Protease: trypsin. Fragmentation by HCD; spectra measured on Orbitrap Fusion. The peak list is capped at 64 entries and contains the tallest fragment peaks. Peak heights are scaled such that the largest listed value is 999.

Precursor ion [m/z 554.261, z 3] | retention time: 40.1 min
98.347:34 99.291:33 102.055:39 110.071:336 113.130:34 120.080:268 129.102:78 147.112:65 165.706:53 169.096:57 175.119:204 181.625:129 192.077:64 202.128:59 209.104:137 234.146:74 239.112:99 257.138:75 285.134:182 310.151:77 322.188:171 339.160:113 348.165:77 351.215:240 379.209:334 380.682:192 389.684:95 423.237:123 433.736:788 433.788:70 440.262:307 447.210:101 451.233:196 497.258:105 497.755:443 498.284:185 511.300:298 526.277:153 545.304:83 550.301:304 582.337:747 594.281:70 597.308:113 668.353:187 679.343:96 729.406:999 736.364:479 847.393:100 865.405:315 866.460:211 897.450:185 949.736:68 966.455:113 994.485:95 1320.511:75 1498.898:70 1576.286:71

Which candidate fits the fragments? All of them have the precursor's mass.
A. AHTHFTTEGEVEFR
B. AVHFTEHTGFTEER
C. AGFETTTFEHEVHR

A: AHTHFTTEGEVEFR.

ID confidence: 0.99
Identified fragments: [(102.055, "imm(E)"), (110.071, "imm(H)"), (120.080, "imm(F)"), (175.119, "y1"), (209.104, "b2"), (310.151, "b3"), (322.188, "y2"), (339.160, "b6-H2O²⁺"), (348.165, "b6²⁺"), (389.684, "b7-H2O²⁺"), (447.210, "b4"), (451.233, "y3"), (550.301, "y4"), (594.281, "b5"), (679.343, "y5"), (736.364, "y6"), (847.393, "y7-H2O"), (865.405, "y7"), (966.455, "y8")]